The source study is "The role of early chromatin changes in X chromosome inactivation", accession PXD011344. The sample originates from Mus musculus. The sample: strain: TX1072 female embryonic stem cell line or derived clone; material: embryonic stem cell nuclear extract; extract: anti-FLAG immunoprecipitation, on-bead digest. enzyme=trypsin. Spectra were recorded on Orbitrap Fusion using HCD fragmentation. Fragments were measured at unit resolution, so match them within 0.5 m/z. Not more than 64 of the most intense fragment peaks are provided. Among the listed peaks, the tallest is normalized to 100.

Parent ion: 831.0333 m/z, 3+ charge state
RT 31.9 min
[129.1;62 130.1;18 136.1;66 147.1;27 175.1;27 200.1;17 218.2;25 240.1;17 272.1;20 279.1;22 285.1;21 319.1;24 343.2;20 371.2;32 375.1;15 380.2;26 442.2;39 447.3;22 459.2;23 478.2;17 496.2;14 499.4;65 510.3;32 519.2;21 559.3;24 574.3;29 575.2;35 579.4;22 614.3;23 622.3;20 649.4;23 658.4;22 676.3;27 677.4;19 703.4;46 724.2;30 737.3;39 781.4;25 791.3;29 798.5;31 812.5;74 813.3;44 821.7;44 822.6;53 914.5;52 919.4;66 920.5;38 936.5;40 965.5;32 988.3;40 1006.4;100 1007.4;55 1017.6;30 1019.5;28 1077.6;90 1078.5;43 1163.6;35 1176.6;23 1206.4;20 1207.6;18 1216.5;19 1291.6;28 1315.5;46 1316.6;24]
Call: QGSDAYDAQTYDVASSEQQQTAK - 99%
Elemental formula: C102H155N29O44 | Calculated monoisotopic mass: 2490.0783 Da | Error: -0.1 ppm | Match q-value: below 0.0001 | Protein match: Midasin (Mdn1, A2ANY6) | Position in protein: 5147-5169 | Species: Mus musculus | Precursor neutral mass: 2490.078 Da | Order not shown by the fragments: Q1-A5, A8-Q9, T10-Y11, S16-E17
Annotation:
1006.4  y_9
1077.6  y_10
919.4  y_8
136.1  imm Y
129.1  y_1-H2O
1007.4  y_9 isotope
1315.5  b_12
703.4  y_6
1078.5  y_10 isotope
936.5  b_9
737.3  b_7
920.5  y_8 isotope
575.2  y_5
791.3  b_8-NH3
1291.6  y_12
1019.5  b_10-H2O
147.1  y_1
218.2  y_2
1316.6  b_12 isotope
319.1  y_3
459.2  b_5
1176.6  y_11
649.4  b_12-H2O²⁺
658.4  b_12²⁺
447.3  y_4
622.3  b_6
200.1  y_2-H2O